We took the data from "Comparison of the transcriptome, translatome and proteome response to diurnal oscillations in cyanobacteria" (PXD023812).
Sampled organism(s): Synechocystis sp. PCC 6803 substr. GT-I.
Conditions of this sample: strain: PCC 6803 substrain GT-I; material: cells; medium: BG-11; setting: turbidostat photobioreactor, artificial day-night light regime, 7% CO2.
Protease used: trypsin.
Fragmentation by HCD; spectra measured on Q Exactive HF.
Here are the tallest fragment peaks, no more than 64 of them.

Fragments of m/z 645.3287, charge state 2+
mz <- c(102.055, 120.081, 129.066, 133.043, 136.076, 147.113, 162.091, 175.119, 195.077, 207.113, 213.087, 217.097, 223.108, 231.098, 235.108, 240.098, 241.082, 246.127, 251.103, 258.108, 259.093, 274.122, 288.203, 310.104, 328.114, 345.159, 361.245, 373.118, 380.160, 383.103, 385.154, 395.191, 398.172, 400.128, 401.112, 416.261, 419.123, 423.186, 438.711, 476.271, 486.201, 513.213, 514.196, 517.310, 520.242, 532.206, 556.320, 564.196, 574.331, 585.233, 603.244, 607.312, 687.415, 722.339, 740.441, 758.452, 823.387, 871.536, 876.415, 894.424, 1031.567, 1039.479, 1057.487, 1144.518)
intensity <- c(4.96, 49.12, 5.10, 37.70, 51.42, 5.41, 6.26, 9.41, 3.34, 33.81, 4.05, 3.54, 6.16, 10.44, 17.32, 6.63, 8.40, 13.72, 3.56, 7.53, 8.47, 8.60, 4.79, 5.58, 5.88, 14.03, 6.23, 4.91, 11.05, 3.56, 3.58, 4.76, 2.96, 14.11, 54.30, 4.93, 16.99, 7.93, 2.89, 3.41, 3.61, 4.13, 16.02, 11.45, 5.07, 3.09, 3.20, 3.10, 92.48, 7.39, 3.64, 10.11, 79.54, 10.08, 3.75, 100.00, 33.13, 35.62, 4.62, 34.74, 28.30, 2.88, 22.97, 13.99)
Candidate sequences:
1) EQ[Deamidated]C[Carbamidomethyl]LALGTQLR | 0.98
Precursor mass error: -1.3 ppm; Matched intensity: 58%; Backbone bonds with an ion: 9 of 10; Source protein: Photosystem I reaction center subunit II (psaD, P19569); Protein's organism: Synechocystis sp.; Neutral mass: 1288.643 Da; Order taken from the database: E1-Q2
Annotation: 758.452 y7+ | 574.331 y5+ | 687.415 y6+ | 401.112 b3-H2O+ | 133.043 immonium C(cam) | 871.536 y8+ | 1031.567 y9+ | 419.123 b3+ | 514.196 b4-H2O+ | 345.159 C[Carbamidomethyl]LA internal | 246.127 C[Carbamidomethyl]L-CO internal | 517.310 y4+ | 231.098 a2+ | 175.119 y1+ | 274.122 C[Carbamidomethyl]L internal | 259.093 b2+ | 241.082 b2-H2O+ | 585.233 b5-H2O+ | 102.055 a1+ | 416.261 y3+ | 288.203 y2+ | 740.441 y7-H2O+ | 603.244 b5+ | 556.320 y5-H2O+ | 532.206 b4+